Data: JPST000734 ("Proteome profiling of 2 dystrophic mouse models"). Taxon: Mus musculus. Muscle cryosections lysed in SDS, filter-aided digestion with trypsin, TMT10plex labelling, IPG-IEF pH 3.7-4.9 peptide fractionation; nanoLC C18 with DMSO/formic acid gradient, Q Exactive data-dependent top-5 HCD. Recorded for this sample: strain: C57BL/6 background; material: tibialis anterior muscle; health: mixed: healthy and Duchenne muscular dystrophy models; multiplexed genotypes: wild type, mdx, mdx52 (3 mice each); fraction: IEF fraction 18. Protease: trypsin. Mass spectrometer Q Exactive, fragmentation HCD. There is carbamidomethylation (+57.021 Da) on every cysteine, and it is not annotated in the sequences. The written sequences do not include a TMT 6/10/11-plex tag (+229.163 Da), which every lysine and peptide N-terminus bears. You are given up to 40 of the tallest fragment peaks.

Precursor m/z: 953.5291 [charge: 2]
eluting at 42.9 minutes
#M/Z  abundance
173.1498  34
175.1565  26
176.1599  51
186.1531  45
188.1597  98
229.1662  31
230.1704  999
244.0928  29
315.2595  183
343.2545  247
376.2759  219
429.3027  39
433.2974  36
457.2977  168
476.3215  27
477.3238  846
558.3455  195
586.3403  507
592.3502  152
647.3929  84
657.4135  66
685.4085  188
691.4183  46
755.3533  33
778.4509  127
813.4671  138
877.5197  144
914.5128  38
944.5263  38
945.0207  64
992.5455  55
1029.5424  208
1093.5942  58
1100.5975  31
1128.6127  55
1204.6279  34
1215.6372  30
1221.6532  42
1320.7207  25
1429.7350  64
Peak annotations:
m/z 230.17: whole tag
m/z 244.09: internal NE
m/z 315.26: a1
m/z 343.25: b1
m/z 376.28: y1
m/z 429.30: a2
m/z 457.30: b2
m/z 477.32: y2
m/z 558.35: a3
m/z 586.34: b3
m/z 592.35: y3
m/z 657.41: a4
m/z 685.41: b4
m/z 691.42: y4
m/z 778.45: y5
m/z 813.47: b5
m/z 877.52: y6
m/z 914.51: b6
m/z 944.53: parent-H2O 2+
m/z 945.02: parent-NH3 2+
m/z 992.55: y7
m/z 1029.54: b7
m/z 1093.59: y8
m/z 1128.61: b8
m/z 1204.63: y9-NH3
m/z 1215.64: b9
m/z 1221.65: y9
m/z 1320.72: y10
m/z 1429.74: b11
Call: INEVQTDVSVDTK - 99%
Modifications: only the fixed ones | Molecular formula: C76[13C]8H142N18[15N]2O29 | Mass error: -1.3 ppm | Share of listed intensity explained: 91% | Backbone bonds with an ion: 12 of 12 | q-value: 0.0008 | Protein match: Twinfilin-1 (Twf1, Q91YR1) | Position in protein: 159-171 | Organism: Mus musculus | Precursor neutral mass: 1905.044 Da | Residues the ladder does not order: none